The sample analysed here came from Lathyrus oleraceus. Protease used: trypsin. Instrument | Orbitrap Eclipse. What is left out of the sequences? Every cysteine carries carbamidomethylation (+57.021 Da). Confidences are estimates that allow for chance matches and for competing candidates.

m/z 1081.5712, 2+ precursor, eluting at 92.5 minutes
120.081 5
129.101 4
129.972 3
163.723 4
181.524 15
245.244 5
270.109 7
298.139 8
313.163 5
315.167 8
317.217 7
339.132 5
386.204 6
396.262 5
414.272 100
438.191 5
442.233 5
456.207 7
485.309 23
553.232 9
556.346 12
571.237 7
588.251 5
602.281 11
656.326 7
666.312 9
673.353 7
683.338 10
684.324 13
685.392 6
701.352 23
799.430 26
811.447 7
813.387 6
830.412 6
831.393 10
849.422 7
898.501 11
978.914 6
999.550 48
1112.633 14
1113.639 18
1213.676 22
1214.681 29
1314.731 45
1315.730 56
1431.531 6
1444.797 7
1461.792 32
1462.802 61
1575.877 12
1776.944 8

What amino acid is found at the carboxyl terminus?
K, lysine.

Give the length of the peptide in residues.
Its length is 21 residues.

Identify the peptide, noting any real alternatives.
VDTASNLFTTITVNEAAPGLK - confident

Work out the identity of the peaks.
120.081 imm. F, 129.101 y1-H2O, 298.139 b3-H2O, 315.167 internal SNL, 317.217 y3, 386.204 internal ASNL, 396.262 y4-H2O, 414.272 y4, 456.207 b5-H2O, 485.309 y5, 556.346 y6, 571.237 b6-NH3, 673.353 a7, 683.338 b7-H2O, 684.324 b7-NH3, 685.392 y7, 701.352 b7, 799.430 y8, 830.412 b8-H2O, 831.393 b8-NH3, 898.501 y9, 999.550 y10, 1112.633 y11, 1113.639 y11 M+1, 1213.676 y12, 1214.681 y12 M+1, 1314.731 y13, 1315.730 y13 M+1, 1461.792 y14

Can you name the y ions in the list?
y3, y4, y5, y6, y7, y8, y9, y10, y11, y12, y13 and y14.